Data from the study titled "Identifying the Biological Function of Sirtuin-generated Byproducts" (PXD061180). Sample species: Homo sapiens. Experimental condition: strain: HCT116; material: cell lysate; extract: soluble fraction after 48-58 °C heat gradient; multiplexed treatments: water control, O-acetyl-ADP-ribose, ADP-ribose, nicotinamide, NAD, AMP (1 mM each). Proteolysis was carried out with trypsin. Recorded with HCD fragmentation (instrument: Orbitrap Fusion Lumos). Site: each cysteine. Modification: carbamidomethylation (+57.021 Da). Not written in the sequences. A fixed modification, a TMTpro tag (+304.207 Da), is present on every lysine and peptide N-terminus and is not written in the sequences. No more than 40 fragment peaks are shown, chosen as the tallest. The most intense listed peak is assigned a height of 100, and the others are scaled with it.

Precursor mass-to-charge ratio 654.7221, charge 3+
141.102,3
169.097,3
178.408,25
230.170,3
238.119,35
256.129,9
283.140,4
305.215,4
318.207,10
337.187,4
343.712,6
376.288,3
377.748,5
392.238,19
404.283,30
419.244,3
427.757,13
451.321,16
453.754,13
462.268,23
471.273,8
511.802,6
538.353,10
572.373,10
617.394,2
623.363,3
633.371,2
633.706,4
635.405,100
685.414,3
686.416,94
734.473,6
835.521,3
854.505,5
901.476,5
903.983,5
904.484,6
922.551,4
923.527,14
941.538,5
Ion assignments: 451.32 y1+, 538.35 y2+, 635.41 y3+, 318.21 y3++, 734.47 y4+, 835.52 y5+, 922.55 y6+, 404.28 b1+, 572.37 b3+, 686.42 b4+, 854.51 b6+, 941.54 b7+, 617.39 y3-H2O+, 923.53 b7-H2O+, 376.29 a1+, 141.10 internal-PA-CO, 169.10 internal-PA, 238.12 internal-PAS-H2O, 256.13 internal-PAS, 283.14 internal-PAN, 305.22 intact tag
What it could be:
* VPANPASVSTVPSK [confident]
Modifications: only the fixed ones
Precursor error: +0.1 ppm
Share of listed intensity explained: 70%
Protein match: Mitochondrial antiviral-signaling protein (MAVS, Q7Z434)
Position in protein: 312-325
Taxon: Homo sapiens
Measured neutral mass: 1961.144 Da
Residues the ladder does not order: P2-A3, P5-A6